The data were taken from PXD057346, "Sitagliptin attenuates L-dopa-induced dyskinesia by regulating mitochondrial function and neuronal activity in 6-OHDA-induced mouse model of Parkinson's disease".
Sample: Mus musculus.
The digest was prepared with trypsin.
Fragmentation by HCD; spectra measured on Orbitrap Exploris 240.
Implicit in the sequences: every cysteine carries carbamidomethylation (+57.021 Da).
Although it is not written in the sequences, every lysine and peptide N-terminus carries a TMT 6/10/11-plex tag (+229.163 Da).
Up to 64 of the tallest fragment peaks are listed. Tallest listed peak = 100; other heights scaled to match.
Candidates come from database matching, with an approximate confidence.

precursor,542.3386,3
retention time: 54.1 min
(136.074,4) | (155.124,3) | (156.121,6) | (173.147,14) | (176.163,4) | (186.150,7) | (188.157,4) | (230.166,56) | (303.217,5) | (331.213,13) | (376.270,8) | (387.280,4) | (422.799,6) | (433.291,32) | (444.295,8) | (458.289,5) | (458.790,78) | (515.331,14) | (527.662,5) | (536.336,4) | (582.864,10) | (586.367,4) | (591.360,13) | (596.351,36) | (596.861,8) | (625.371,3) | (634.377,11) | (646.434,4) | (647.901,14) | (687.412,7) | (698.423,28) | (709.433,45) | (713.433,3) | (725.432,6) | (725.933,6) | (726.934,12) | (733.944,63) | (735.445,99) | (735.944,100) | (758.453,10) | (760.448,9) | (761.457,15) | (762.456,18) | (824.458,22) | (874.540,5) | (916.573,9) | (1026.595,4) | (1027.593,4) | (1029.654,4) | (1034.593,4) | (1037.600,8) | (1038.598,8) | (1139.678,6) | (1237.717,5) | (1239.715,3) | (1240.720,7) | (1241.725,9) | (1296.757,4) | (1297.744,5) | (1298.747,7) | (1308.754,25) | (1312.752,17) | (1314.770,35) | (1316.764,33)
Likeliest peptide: TLKDLYGK - confident
Elemental formula: C67[13C]12H132N13[15N]3O19; Calculated monoisotopic mass: 1624.0168 Da; Intensity explained: 37%; Cleavages seen: 7 of 7; Protein: Synaptojanin-1 (Synj1, Q8CHC4); Taxon: Mus musculus; Precursor neutral mass: 1623.994 Da; Order not fixed by the main ion series: none
Marked peaks:
immonium Y	136.074
whole tag	230.166
a1	303.217
b1	331.213
y1	376.270
y2	433.291
b2	444.295
b4++	458.790
b5++	515.331
p-H2O+++	536.336
internal LKD	586.367
y6++	591.360
y3	596.351
b6++	596.861
b7++	625.371
y7++	647.901
y4	709.433
y5	824.458
b4	916.573
b5	1029.654